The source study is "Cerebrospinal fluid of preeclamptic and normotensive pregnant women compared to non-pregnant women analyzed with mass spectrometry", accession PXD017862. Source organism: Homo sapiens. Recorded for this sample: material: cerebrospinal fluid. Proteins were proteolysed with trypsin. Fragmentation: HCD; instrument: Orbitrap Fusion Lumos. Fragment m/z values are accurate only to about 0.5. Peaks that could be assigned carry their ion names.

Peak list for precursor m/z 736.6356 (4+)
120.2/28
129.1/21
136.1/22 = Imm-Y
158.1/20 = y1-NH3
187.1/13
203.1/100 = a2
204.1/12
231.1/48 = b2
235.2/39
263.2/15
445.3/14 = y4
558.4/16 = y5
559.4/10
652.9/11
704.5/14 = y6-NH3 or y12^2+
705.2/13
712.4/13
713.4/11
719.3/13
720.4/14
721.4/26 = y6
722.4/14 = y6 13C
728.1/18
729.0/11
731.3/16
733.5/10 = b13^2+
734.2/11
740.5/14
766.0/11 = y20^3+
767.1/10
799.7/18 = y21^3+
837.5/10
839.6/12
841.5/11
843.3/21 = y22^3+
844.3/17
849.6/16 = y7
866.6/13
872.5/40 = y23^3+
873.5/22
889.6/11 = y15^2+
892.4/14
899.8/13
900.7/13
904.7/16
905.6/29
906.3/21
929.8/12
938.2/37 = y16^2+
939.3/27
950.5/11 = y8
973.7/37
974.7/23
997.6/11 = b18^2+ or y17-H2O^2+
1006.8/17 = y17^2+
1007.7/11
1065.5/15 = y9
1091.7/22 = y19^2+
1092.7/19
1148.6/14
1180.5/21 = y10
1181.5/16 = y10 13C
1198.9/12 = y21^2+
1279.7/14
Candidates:
1. MVVSMTLGLHPWIANIDDTQYLAAKR 99%
Calculated mass: 2942.5147 Da
Share of listed intensity explained: 47%
Protein: Beta-Ala-His dipeptidase (CNDP1, Q96KN2)
Taxon: Homo sapiens
Observed mass: 2942.513 Da